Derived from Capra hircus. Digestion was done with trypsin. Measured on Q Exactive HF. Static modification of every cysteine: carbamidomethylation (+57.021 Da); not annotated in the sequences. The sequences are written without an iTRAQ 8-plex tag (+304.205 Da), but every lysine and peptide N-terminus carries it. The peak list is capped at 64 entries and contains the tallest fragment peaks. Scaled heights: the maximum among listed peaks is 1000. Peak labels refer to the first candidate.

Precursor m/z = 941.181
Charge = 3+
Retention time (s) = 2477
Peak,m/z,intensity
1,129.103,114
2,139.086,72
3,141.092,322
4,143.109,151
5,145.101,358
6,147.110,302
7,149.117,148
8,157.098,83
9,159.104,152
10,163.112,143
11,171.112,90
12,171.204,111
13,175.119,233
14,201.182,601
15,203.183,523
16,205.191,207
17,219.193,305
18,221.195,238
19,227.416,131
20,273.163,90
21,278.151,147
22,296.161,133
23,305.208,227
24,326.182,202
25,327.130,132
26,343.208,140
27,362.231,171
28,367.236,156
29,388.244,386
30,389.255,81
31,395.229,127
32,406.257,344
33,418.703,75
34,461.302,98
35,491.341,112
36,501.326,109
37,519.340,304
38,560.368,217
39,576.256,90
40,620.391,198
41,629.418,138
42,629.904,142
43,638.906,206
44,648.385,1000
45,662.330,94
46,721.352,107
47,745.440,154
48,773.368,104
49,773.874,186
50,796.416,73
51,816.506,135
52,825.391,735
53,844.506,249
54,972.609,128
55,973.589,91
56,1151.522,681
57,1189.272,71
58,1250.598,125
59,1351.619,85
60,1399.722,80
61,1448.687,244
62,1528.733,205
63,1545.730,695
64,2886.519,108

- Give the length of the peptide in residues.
  Number of residues: 20.

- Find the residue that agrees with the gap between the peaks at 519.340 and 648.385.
  The spacing of 129.045 matches glutamate (E), whose residue mass is 129.043.

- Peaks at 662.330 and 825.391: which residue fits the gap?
  gap=163.061; residue=tyrosine (Y); residue mass=163.063

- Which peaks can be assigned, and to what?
  y1 at 175.119; y3 at 343.208; y6 at 662.330; y7 at 825.391; y10 at 1151.522; y10^2 at 576.256; y11 at 1250.598; y12 at 1351.619; y13 at 1448.687; y14 at 1545.730; y14^2 at 773.368; b1 at 406.257; b2 at 519.340; b3 at 648.385; b4 at 745.440; b5 at 844.506; b6^2 at 638.906; y3-NH3 at 326.182; y14-NH3 at 1528.733; b2-H2O at 501.326; b6-H2O^2 at 629.904; a2 at 491.341; a3 at 620.391; a5 at 816.506; int(PPT-H2O) at 278.151; int(PPT) at 296.161; int(PND) at 327.130; int(PPTV) at 395.229; y14^2+i at 773.874

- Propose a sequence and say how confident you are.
  TLEPVKPPTVPNDYMTSPAR (very high)

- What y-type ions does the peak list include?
  y1, y3, y6, y7, y10, y11, y12, y13 and y14.

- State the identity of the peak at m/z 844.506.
  m/z: 844.506 | Ion: b5 | Description: the first 5 residues (TLEPV), charge 1+

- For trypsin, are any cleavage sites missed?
  No missed cleavages.

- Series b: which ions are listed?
  b1, b2, b3, b4, b5 and b6.